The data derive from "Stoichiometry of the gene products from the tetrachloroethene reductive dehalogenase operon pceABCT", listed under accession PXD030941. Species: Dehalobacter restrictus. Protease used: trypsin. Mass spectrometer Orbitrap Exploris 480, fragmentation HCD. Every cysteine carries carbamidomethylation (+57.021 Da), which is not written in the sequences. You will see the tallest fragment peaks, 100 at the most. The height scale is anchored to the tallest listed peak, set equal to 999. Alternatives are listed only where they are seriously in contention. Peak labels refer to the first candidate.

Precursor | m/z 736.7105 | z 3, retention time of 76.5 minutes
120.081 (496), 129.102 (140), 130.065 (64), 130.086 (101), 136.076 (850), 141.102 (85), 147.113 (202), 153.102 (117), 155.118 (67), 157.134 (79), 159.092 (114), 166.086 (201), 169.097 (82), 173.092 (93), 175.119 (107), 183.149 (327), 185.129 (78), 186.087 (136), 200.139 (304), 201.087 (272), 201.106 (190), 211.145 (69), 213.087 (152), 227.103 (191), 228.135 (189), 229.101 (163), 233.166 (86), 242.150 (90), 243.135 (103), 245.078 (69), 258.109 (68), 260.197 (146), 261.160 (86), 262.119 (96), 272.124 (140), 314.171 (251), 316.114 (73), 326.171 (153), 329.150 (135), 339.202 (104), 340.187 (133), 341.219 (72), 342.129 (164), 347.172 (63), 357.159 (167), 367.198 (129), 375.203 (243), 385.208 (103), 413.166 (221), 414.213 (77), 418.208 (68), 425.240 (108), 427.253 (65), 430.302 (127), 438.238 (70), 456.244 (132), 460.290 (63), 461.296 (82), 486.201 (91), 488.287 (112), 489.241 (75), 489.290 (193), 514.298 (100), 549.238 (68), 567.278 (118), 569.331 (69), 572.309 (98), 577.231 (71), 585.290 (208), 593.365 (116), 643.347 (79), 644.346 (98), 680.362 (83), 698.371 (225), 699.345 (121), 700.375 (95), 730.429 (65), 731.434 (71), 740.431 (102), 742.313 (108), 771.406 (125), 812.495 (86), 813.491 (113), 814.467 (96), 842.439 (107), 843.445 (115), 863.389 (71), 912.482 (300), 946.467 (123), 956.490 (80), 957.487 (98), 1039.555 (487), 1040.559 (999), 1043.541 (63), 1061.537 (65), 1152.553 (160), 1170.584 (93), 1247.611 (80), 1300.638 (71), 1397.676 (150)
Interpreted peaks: imm(F) 120.08, y(1)-H2O 129.10, y(1)-NH3 130.09, imm(Y) 136.08, y(1) 147.11, a(2) 173.09, b(2) 201.09, y(2) 260.20, b(3) 272.12, LAE internal 314.17, PMQ internal 357.16, b(4)-H2O 367.20, b(4) 385.21, LAEL internal 427.25, y(4) 430.30, b(5)-H2O 438.24, b(5) 456.24, PMQE internal 486.20, b(6)-H2O 567.28, b(6) 585.29, y(5) 593.37, b(7)-H2O 680.36, b(7) 698.37, y(12)^2+ 699.35, y(6) 740.43, y(8) 912.48, b(10) 1039.56, y(10)-NH3 1152.55, y(12) 1397.68
Candidates:
1) EAALAELLPMQEGDFYGILK	0.99
Elemental formula: C101H158N22O31S
Calculated monoisotopic mass: 2207.1184 Da
Precursor mass error: -4.0 ppm
Matched intensity: 39%
Backbone bonds with an ion: 14 of 19
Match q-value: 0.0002
Protein: Pyruvate, phosphate dikinase (GQ588_03370, A0A857DGC1)
Protein positions: 587-606
Neutral mass: 2207.110 Da
Order not fixed by the main ion series: E1-A2, P9-M10, Q11-E12, G13-D14, G17-I18
Looks chimeric with: DPIVFAQANPIPEIWPIER, 3+, precursor 735.73. Ions: y(1) 175.12, b(2) 213.09, b(3) 326.17, b(4) 425.24, y(4) 514.30, b(5) 572.31, b(6) 643.35, y(5) 700.38, b(7) 771.41, b(8) 842.44, b(9) 956.49